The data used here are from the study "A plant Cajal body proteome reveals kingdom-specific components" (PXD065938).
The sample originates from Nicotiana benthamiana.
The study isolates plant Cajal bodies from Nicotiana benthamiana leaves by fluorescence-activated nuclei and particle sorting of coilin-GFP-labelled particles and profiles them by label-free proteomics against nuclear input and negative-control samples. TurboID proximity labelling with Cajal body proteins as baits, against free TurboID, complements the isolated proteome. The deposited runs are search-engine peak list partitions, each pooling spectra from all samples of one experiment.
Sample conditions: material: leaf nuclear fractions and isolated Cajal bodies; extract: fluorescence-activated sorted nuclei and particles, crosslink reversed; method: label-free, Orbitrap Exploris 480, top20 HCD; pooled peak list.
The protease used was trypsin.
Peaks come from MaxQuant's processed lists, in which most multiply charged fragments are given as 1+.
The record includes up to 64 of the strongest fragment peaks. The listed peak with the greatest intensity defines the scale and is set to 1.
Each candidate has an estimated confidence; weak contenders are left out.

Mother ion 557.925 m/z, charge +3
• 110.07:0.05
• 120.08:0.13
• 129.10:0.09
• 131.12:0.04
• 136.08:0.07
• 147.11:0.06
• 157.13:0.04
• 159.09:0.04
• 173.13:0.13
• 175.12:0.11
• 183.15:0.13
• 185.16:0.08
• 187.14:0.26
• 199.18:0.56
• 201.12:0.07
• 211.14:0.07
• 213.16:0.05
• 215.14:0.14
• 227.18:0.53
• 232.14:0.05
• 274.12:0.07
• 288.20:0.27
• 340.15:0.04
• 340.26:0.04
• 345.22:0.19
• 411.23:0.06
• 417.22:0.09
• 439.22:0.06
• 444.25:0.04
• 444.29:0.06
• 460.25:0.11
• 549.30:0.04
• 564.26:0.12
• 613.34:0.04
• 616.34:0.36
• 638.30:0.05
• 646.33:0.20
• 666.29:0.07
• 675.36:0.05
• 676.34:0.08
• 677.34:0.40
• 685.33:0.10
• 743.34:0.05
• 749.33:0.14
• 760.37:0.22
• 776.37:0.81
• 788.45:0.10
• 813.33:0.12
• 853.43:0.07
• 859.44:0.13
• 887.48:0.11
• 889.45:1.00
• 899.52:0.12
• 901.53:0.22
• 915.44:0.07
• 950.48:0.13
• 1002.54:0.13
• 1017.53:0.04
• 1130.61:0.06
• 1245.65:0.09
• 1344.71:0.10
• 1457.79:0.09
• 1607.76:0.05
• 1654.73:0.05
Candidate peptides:
* M[Oxidation]KNEFM[Oxidation]VNWDGLR [99%]
Formula: C72H110N20O22S2 | Calculated monoisotopic mass: 1670.7545 Da | Intensity explained: 20% | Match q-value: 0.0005 | Observed mass: 1670.753 Da | Residues whose order the peaks leave open: M1-F5
Identified fragments: imm F 120.08, imm W 159.09, y(1) 175.12, y(2) 288.20, y(3) 345.22, y(4) 460.25, a(5) 638.30, y(5) 646.33, b(5) 666.29, y(6)-NH3 743.34, b(12)++ 749.33, y(6) 760.37, b(6) 813.33, y(7) 859.44